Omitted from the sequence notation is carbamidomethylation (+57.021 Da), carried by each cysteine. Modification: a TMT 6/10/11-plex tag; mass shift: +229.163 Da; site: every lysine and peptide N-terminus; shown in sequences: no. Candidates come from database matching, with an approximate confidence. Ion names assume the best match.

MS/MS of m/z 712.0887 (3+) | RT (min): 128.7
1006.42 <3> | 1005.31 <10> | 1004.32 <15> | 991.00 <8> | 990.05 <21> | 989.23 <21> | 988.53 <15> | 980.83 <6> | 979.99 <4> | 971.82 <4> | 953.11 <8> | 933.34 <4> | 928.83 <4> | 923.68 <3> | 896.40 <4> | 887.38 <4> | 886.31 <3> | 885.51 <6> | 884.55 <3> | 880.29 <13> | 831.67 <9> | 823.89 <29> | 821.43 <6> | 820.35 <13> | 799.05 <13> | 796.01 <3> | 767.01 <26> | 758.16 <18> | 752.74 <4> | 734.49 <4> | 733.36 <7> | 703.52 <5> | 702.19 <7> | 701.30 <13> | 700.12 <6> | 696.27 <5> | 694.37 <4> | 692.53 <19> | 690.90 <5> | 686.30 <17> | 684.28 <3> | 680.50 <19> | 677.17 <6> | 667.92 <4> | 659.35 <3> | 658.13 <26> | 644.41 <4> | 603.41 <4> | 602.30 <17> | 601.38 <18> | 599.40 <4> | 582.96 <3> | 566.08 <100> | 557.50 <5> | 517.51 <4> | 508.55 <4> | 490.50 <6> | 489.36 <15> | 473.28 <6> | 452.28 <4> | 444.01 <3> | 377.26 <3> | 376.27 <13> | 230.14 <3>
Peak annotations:
376.27	y1 +K
489.36	y2 +I
733.36	y4 +MI
820.35	y5 +S
1004.32	y7 +AL
796.01	y10(2+) +KND
831.67	y11(2+) +A
473.28	b2 +NE
566.08	b6(2+)
601.38	b7(2+) +A
658.13	b8(2+) +L
701.30	b9(2+) +S
767.01	b10(2+) +M
823.89	b11(2+) +I
880.29	b12(2+) +I
692.53	b9-H2O(2+)
377.26	y1 13C
490.50	y2 13C
734.49	y4 13C
821.43	y5 13C
1005.31	y7 13C
Peptide call: NEAKNDALSMIIK, 99%
Chemical formula: C85[13C]12H167N20[15N]3O27S
Theoretical neutral mass: 2133.2436 Da
Precursor error: +0.3 ppm
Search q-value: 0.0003
Neutral mass: 2133.244 Da
Order taken from the database: N1-E2, K4-D6

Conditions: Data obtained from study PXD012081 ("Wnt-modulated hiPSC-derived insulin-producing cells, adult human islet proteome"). Sample organism: Homo sapiens. Conditions of this sample: run type: fraction series; material: hiPSC-derived pancreatic endocrine cells and adult pancreatic islets (mixed in TMT pool); extract: basic pH reversed-phase peptide fraction. Digest: trypsin. These are CID spectra acquired on Orbitrap Fusion. Expect fragment mass errors of up to 0.5 m/z.